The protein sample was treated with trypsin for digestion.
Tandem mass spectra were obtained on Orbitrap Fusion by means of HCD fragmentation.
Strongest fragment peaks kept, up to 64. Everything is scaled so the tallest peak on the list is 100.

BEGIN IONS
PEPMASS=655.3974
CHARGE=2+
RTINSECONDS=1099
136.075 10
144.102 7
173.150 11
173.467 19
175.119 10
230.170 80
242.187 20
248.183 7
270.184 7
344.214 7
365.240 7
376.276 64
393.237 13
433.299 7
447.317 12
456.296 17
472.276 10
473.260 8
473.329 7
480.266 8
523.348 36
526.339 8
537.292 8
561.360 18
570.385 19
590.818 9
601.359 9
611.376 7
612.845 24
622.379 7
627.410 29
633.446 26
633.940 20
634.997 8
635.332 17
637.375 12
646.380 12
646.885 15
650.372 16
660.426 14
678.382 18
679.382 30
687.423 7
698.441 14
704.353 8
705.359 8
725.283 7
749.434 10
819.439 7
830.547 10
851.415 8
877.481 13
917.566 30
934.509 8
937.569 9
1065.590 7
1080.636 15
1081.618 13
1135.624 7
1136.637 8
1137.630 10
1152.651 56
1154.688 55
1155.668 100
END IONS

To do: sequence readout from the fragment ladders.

With a charge of 2+, the precursor at m/z 655.3974 amounts to 1308.780 Da as a neutral molecule.

Here is the y series, read from the C-terminus and starting from water plus a proton (19.018):
y1 376.276: +357.258 = K(+229.16)
y2 447.317: +71.041 = A
y3 561.360: +114.043 = N
y4 660.426: +99.066 = V
y? 917.566: +257.140 = a gap that may be R + T (this step gives no order)
MH+ minus the last y ion: 392.22 = Y with the terminal +229.16

b series, N-terminal residue first, counted from a proton (1.007):
b1 393.237: +392.230 = Y with the terminal +229.16
b2 480.266: +87.029 = S
b3 537.292: +57.026 = G
b4 650.372: +113.080 = L/I
b5 749.434: +99.062 = V
b7 934.509: +185.075 = a gap that may be A + N, or G + Q (this step gives no order)
From: last b ion; to: whole peptide (MH+ - H2O); difference: 357.27 = K(+229.16)

matched_peptide = [+229.1629]-YSGLVNAK[+229.1629]; calculated_mass = 1308.781 Da. Caveat: nothing in these steps tells L from I.

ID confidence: 99%
Fragment annotation: [(136.08, "immonium Y"), (230.17, "whole tag"), (270.18, "internal GLV"), (365.24, "a1"), (376.28, "y1"), (393.24, "b1"), (447.32, "y2"), (480.27, "b2"), (537.29, "b3"), (561.36, "y3"), (622.38, "a4"), (646.38, "prec-H2O^2+"), (646.89, "prec-NH3^2+"), (650.37, "b4"), (660.43, "y4"), (749.43, "b5"), (917.57, "y7"), (934.51, "b7")]